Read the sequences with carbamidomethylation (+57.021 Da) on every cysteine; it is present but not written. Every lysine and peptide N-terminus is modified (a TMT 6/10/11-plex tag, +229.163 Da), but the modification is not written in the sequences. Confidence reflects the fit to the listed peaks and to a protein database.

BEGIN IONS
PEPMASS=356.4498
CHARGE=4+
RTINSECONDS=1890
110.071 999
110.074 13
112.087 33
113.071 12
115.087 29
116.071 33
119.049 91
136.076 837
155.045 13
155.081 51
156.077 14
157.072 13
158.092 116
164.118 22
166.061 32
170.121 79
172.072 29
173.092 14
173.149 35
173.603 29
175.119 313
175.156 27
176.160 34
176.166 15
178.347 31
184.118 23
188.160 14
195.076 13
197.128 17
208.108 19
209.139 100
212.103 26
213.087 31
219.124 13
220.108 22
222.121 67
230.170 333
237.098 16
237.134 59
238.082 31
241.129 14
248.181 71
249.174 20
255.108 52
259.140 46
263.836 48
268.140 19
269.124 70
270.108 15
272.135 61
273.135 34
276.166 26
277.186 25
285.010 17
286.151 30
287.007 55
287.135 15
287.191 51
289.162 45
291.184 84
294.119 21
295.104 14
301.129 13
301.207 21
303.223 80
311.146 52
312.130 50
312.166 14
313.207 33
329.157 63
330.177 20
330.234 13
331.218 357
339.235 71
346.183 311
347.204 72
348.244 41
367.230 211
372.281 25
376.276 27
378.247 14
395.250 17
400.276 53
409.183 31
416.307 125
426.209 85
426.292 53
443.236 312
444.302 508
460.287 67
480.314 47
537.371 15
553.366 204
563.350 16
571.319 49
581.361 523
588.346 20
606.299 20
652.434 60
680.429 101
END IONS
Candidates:
1. TIHVHYPGNR - 99%
Calculated mass: 1421.7731 Da
Precursor error: -2.1 ppm
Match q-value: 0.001
Cleavage: one end was not made by the enzyme
What each peak is:
- 110.071: imm H
- 112.087: imm R-NH3
- 136.076: imm Y
- 155.081: internal PG
- 158.092: y1-NH3
- 172.072: internal GN
- 175.119: y1
- 209.139: internal HV-CO
- 222.121: y4 2+
- 230.170: whole tag
- 237.134: internal HV
- 269.124: internal PGN
- 272.135: y2-NH3
- 273.135: internal HY-CO
- 289.162: y2
- 291.184: b3 2+
- 301.129: internal HY
- 303.223: a1
- 329.157: y3-NH3
- 331.218: b1
- 346.183: y3
- 416.307: a2
- 426.209: y4-NH3
- 426.292: b2-H2O
- 443.236: y4
- 444.302: b2
- 553.366: a3
- 563.350: b3-H2O
- 581.361: b3
- 606.299: y5
- 652.434: a4
- 680.429: b4

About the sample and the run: The study covers Homo sapiens and Mus musculus. Sample conditions: material: patient-derived xenograft tumor; clinical group: ER-positive breast cancer; fraction: 04. Digestion was done with trypsin. Which instrument and fragmentation? LTQ Orbitrap and HCD.